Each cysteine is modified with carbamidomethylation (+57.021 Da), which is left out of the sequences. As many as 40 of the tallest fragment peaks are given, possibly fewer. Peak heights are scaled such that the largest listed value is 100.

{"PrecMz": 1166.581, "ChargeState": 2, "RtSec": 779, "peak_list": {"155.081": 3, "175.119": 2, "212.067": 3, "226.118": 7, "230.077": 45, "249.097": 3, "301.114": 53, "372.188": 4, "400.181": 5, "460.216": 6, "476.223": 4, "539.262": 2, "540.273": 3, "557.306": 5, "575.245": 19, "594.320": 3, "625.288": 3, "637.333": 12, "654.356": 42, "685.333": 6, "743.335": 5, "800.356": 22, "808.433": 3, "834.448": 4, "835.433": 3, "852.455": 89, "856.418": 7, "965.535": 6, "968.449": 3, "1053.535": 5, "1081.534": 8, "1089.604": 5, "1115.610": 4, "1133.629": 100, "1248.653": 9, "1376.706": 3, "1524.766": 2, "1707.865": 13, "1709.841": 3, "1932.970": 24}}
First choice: DNAVPGAPSFQDPAIPTPPPSTR
Posterior probability: 99%
Chemical formula: C103H158N28O34
Calculated mass: 2331.1495 Da
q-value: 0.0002
Observed mass: 2331.147 Da
Order not fixed by the main ion series: D1-N2, P5-A7, P8-F10, P13-A14, P16-T17, P19-T22
Peak assignments:
internal-PG 155.081
y1 175.119
b2-18 212.067
internal-PGA 226.118
b2 230.077
b3 301.114
a4 372.188
b4 400.181
internal-PSFQ 460.216
y5-17 540.273
y5 557.306
internal-PSFQD 575.245
b7 625.288
y6-17 637.333
y6 654.356
y8-18 834.448
y8-17 835.433
y8 852.455
y9 965.535
y11-18 1115.610
y11 1133.629
y12 1248.653
y13 1376.706
y16 1707.865
y19 1932.970

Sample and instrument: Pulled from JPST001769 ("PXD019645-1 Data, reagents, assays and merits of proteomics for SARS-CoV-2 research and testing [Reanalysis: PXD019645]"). For digestion, trypsin was used. Instrument | Orbitrap Fusion Lumos.